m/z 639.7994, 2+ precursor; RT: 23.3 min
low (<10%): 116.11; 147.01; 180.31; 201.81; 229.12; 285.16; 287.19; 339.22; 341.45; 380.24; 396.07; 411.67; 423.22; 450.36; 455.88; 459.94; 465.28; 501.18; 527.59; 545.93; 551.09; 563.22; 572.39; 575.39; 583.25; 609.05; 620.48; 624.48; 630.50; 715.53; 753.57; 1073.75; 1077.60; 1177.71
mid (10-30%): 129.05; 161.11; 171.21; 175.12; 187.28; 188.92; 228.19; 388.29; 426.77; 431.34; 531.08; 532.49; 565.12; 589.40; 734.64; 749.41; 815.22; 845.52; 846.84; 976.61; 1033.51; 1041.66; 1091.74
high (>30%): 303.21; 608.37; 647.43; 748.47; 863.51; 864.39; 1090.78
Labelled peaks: 161.11 = a2, 171.21 = b2-H2O, 175.12 = y1, 228.19 = b3-H2O, 303.21 = y2 or b4, 388.29 = a5, 431.34 = y4, 532.49 = y5, 545.93 = y11 2+, 589.40 = y12 2+, 647.43 = y6, 748.47 = y7, 749.41 = y7 M+1, 845.52 = y8-H2O, 863.51 = y8, 864.39 = y8 M+1, 976.61 = y9 or b11, 1033.51 = y10, 1073.75 = y11-NH3, 1090.78 = y11, 1091.74 = y11 M+1, 1177.71 = y12
Assignment: TSGGIDTDTGAQR
P(correct): 99%
Calculated monoisotopic mass: 1277.5848 Da | Protein: Outer membrane protein SlpA (slpA, Q9RRB6) | Protein positions: 293-305 | Neutral mass: 1277.584 Da | Order taken from the database: G4-I5, G10-Q12

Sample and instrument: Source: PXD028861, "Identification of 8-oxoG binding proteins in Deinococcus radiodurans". The origin of the sample is Deinococcus radiodurans R1 = ATCC 13939 = DSM 20539. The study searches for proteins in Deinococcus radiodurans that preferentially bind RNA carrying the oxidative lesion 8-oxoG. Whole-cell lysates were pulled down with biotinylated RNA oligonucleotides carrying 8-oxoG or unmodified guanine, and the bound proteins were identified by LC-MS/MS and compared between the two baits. Conditions of this sample: strain: R1 (ATCC 13939); material: whole-cell lysate; genotype: wild type; treatment: 8-oxoG-modified RNA bait; medium: TGY; time: harvested at OD600 0.8; extract: RNA affinity pull-down eluate. The protease used was trypsin. Fragmentation | HCD. Fragment masses are of low resolution, good to about 0.5 m/z.